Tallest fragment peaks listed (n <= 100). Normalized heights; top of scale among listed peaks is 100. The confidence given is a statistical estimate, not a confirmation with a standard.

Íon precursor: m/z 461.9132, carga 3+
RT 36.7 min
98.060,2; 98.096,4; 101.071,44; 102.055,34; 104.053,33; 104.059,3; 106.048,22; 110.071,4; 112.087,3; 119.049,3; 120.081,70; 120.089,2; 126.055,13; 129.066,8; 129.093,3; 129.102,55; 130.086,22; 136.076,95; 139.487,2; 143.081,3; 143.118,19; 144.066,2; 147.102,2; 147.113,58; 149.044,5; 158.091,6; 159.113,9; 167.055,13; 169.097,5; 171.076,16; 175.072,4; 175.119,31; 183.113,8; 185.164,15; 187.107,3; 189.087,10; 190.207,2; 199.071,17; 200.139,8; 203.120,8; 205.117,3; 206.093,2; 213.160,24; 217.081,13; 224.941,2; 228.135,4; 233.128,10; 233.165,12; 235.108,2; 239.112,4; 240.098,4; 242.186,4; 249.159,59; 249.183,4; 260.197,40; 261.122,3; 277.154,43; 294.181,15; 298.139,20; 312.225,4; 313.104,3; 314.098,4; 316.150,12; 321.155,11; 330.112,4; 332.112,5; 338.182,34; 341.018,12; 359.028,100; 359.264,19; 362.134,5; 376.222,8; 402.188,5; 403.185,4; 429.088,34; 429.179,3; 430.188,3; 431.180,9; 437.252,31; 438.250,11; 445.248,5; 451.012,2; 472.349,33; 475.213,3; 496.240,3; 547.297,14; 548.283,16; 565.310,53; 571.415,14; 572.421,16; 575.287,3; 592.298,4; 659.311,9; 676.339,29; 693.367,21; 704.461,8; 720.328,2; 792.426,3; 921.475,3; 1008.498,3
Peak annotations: 175.12 y1; 338.18 y2; 437.25 y3; 565.31 y4; 693.37 y5; 792.43 y6; 921.48 y7; 1008.50 y8; 277.15 b2; 376.22 b3; 592.30 b5; 158.09 y1-NH3; 321.16 y2-NH3; 547.30 y4-H2O; 548.28 y4-NH3; 676.34 y5-NH3; 496.24 y8-NH3^2; 445.25 b4-H2O; 249.16 a2; 298.14 internal-VSE-H2O; 316.15 internal-VSE; 101.07 imm(Q); 102.06 imm(E); 112.09 imm(R-NH3); 136.08 imm(Y)
Best candidate: YIVSEVQQVYR - 0.99
Theoretical neutral mass: 1382.7194 Da
Mass error: -1.2 ppm
Intensity explained: 39%
Backbone bonds with an ion: 9 of 10
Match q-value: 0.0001
Source protein: Bifunctional DNA-directed RNA polymerase subunit beta-beta' (rpoBC, O25806)
Species: Helicobacter pylori

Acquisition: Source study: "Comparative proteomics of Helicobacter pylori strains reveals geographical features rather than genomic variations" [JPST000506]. Conditions of this sample: organism: Helicobacter pylori. The digest was prepared with trypsin.